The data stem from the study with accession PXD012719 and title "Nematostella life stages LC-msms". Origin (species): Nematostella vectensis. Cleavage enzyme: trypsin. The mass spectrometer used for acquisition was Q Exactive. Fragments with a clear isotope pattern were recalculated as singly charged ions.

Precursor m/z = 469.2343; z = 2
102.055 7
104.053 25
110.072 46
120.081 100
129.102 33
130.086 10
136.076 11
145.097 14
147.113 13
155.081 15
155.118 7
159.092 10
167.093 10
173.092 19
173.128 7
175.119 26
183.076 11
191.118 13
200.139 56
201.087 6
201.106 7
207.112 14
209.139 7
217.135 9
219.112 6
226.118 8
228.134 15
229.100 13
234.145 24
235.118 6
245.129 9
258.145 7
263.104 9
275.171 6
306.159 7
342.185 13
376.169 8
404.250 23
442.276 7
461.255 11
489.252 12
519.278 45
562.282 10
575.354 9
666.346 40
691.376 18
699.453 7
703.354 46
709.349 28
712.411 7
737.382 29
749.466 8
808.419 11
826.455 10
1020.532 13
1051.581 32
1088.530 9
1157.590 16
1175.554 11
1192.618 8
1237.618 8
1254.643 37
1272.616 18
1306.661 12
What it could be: {"EAAFDGISK": 0.99}
Elemental formula: C41H64N10O15
Calculated monoisotopic mass: 936.4553 Da
Mass error: -1.3 ppm
From protein: Xaa-Pro dipeptidase (NEMVEDRAFT_v1g236342, A7RHF5)
Residues: 160-168
Taxon: Nematostella vectensis
Order not shown by the fragments: G6-I7
Peak labels:
102.055 7 a1
104.053 25 unknown
110.072 46 unknown
120.081 100 imm. F
129.102 33 y1-H2O
130.086 10 y1-NH3
136.076 11 unknown
145.097 14 unknown
147.113 13 y1
155.081 15 unknown
155.118 7 unknown
159.092 10 unknown
167.093 10 unknown
173.092 19 a2
173.128 7 unknown
175.119 26 unknown
183.076 11 b2-H2O
191.118 13 unknown
200.139 56 unknown
201.087 6 b2
201.106 7 unknown
207.112 14 unknown
209.139 7 unknown
217.135 9 unknown
219.112 6 unknown
226.118 8 unknown
228.134 15 unknown
229.100 13 unknown
234.145 24 y2
235.118 6 unknown
245.129 9 unknown
258.145 7 internal GIS
263.104 9 unknown
275.171 6 unknown
306.159 7 unknown
342.185 13 unknown
376.169 8 unknown
404.250 23 y4
442.276 7 unknown
461.255 11 unknown
489.252 12 unknown
519.278 45 y5
562.282 10 unknown
575.354 9 unknown
666.346 40 y6
691.376 18 unknown
699.453 7 unknown
703.354 46 unknown
709.349 28 unknown
712.411 7 unknown
737.382 29 y7
749.466 8 unknown
808.419 11 y8
826.455 10 unknown
1020.532 13 unknown
1051.581 32 unknown
1088.530 9 unknown
1157.590 16 unknown
1175.554 11 unknown
1192.618 8 unknown
1237.618 8 unknown
1254.643 37 unknown
1272.616 18 unknown
1306.661 12 unknown